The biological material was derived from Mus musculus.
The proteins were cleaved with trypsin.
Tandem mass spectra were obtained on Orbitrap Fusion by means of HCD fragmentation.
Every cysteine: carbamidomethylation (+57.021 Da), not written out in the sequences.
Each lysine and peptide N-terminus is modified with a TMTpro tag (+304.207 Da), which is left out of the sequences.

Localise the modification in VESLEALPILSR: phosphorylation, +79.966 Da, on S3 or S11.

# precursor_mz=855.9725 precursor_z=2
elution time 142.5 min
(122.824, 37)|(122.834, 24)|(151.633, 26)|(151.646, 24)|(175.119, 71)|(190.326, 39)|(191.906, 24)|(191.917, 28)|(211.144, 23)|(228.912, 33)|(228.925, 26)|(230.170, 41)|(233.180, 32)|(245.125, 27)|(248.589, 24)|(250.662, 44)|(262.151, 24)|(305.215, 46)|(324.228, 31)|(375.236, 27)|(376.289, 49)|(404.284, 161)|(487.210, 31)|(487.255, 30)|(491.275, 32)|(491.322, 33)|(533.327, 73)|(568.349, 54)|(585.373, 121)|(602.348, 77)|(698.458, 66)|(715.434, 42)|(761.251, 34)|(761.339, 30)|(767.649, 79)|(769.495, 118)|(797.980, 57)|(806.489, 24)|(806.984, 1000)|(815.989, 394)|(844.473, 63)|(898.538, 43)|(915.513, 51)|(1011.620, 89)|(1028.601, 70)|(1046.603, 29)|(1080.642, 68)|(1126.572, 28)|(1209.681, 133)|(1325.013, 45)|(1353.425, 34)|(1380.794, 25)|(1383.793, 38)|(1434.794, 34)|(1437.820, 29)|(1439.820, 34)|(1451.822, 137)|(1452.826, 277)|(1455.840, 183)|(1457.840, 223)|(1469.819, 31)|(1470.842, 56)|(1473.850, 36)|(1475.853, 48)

S3 accounts for y5 at 585.373, y7 at 769.495 and y9 at 1011.620, which S11 cannot do. The modified site is S3, giving VES[Phospho]LEALPILSR.

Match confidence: 0.99
Fragment assignments:
  175.119 y1
  211.144 int(LP)
  245.125 y2-NH3
  262.151 y2
  305.215 intact tag
  324.228 int(LPI)
  375.236 y3
  376.289 a1
  404.284 b1
  533.327 b2
  568.349 y5-NH3
  585.373 y5
  602.348 b3-H3PO4
  698.458 y6
  715.434 b4-H3PO4
  769.495 y7
  806.984 precursor-H3PO4++
  844.473 b5-H3PO4
  898.538 y8
  915.513 b6-H3PO4
  1011.620 y9
  1028.601 b7-H3PO4
  1080.642 y10-H3PO4
  1126.572 b7
  1209.681 y11-H3PO4